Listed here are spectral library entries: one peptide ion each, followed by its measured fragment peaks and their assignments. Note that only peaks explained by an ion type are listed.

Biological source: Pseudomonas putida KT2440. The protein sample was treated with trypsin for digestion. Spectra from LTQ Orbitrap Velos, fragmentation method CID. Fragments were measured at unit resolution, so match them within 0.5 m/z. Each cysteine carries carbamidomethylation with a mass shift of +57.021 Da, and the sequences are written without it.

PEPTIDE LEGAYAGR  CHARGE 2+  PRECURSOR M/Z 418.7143
* 724.21,0.034 = y7 M+1
* 723.31,0.088 = y7
* 662.35,0.020 = b7
* 595.23,0.280 = y6 M+1
* 594.20,1.000 = y6
* 577.24,0.080 = y6-NH3 or a6
* 534.18,0.030 = b5
* 467.21,0.074 = y4 M+1
* 466.22,0.238 = y4
* 371.23,0.080 = b4
* 303.16,0.067 = y3
* 272.23,0.023 = a3
* 243.08,0.317 = b2
* 215.09,0.271 = a2 or y2-NH3
* 175.22,0.073 = y1
Match probability: 98%